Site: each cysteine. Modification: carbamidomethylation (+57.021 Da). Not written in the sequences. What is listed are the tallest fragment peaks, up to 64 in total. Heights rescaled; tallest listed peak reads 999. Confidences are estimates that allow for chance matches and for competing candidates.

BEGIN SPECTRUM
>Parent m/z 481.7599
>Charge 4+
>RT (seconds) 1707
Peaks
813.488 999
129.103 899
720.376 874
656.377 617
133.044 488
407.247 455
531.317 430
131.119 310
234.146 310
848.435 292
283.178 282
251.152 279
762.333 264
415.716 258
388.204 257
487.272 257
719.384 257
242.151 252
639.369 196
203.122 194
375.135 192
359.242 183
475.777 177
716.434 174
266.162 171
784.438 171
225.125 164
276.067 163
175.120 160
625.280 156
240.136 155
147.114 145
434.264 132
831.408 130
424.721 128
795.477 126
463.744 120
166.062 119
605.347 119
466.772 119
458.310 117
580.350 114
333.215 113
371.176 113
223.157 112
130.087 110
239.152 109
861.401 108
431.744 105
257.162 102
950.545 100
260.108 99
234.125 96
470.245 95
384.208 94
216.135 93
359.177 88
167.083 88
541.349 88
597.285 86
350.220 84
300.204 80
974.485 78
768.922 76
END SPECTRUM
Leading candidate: KQMVCDVLHPGKPTVSK
ID confidence: secure, 99%
Modified residues: only the fixed ones
Mass error: +1.8 ppm
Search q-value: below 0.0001
Measured neutral mass: 1923.010 Da
Order not fixed by the main ion series: K1-Q2, G11-K12
Peak identities: 147.114 is y1, 234.146 is y2, 333.215 is y3, 434.264 is y4, 531.317 is y5, 266.162 is y5 2+, 716.434 is y7, 813.488 is y8, 407.247 is y8 2+, 950.545 is y9, 475.777 is y9 2+, 639.369 is y12 2+, 719.384 is y13 2+, 768.922 is y14 2+, 257.162 is b2, 388.204 is b3, 487.272 is b4, 762.333 is b6, 861.401 is b7, 974.485 is b8, 129.103 is y1-H2O, 130.087 is y1-NH3, 216.135 is y2-H2O, 795.477 is y8-H2O, 466.772 is y9-H2O 2+, 239.152 is b2-H2O, 240.136 is b2-NH3, 371.176 is b3-NH3, 470.245 is b4-NH3, 223.157 is internal LH-CO, 251.152 is internal LH, 260.108 is internal QM, 276.067 is internal CD, 283.178 is internal PGK, 350.220 is internal VLH, 359.177 is internal QMV, 375.135 is internal VCD, 580.350 is internal PGKPTV, 133.044 is Imm-C(cam)

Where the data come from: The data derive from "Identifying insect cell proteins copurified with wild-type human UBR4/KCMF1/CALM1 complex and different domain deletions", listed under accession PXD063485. Organism(s): Trichoplusia ni. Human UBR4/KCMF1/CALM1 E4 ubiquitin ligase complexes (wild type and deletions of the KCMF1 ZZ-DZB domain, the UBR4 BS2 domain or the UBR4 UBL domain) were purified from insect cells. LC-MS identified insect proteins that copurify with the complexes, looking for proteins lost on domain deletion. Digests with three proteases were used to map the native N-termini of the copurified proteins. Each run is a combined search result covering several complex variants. Recorded for this sample: strain: High Five cells; material: purified recombinant human UBR4/KCMF1/CALM1 complex with copurified insect proteins; extract: HisTrap affinity and size-exclusion purification. Peptides were produced with trypsin as the protease. Fragmentation: HCD; instrument: Orbitrap Exploris 480.